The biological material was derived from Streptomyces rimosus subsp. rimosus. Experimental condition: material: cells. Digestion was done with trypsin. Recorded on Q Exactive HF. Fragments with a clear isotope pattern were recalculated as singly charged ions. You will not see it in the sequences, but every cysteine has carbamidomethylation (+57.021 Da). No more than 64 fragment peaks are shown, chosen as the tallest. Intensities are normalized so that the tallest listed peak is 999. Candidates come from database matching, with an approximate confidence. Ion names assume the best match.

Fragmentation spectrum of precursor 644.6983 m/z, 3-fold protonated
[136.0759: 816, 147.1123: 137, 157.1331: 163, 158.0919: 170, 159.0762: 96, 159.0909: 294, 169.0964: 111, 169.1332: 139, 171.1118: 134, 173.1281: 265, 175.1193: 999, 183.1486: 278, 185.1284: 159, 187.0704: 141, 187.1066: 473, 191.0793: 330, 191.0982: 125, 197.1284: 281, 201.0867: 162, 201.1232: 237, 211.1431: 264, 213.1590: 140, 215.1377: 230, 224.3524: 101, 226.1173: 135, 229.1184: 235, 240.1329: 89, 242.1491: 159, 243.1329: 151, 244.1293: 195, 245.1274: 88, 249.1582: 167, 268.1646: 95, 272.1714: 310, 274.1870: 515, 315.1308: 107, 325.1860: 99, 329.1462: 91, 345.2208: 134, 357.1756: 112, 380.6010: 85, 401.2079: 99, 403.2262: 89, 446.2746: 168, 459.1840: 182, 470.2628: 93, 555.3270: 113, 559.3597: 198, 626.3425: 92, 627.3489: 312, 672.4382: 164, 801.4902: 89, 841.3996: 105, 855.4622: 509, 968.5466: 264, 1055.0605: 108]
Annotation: [(136.08, "imm(Y)"), (158.09, "y1-NH3"), (175.12, "y1"), (446.27, "y4"), (559.36, "y5"), (627.35, "b5"), (672.44, "y6"), (801.49, "y7"), (855.46, "b7"), (968.55, "b8")]
Matches:
1) DRELILDIYELITGLR (99%)
Monoisotopic mass: 1931.0728 Da | Mass error: +0.2 ppm | Share of listed intensity explained: 32% | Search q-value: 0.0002 | From protein: NADH-quinone oxidoreductase subunit D (nqo3, A0ABY3Z3V3) | Order taken from the database: D1-I5, L6-D7, T13-L15